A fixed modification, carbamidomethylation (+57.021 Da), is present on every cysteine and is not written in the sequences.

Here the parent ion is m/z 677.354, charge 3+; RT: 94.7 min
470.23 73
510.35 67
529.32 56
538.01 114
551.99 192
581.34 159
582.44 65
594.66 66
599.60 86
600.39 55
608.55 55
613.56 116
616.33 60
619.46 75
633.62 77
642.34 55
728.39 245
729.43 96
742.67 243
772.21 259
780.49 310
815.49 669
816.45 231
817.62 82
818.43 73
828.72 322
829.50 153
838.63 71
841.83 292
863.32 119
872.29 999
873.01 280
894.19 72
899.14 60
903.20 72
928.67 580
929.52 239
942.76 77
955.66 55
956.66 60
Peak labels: 510.35 is y4+, 581.34 is y5+ +A, 728.39 is y6+ +F, 815.49 is y7+ +S, 772.21 is y13++, 828.72 is y14++ +I, 872.29 is y15++ +S, 616.33 is b6+, 955.66 is b9+ +PQN, 551.99 is b10++ +F, 608.55 is b11++ +L, 899.14 is b16++, 942.76 is b17++ +S, 599.60 is b11-H2O++ or b6-NH3+, 928.67 is y8+ or y16++, 582.44 is y5+ isotope, 729.43 is y6+ isotope, 816.45 is y7+ isotope
Match: SSISIKPQNFLSFAEFSK (90%)
Formula: C94H144N22O28 | Theoretical neutral mass: 2029.0520 Da | Source protein: Uncharacterized protein (mhp108, Q601U3) | Species: Mesomycoplasma hyopneumoniae | Measured neutral mass: 2029.040 Da | Order not fixed by the main ion series: S1-I3, P7-N9, E15-F16

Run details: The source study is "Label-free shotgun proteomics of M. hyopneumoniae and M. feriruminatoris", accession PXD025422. The study's record names Mesomycoplasma hyopneumoniae 232 and Mycoplasma feriruminatoris. Recorded for this sample: strain: 232; material: cells; medium: Hayflick medium without glucose with 0.5% sodium pyruvate; time: 48 h growth. Protease for the digest: trypsin. The spectra come from LTQ Orbitrap Velos, and fragmentation was by CID. MS2 resolution: low (0.5 m/z tolerance).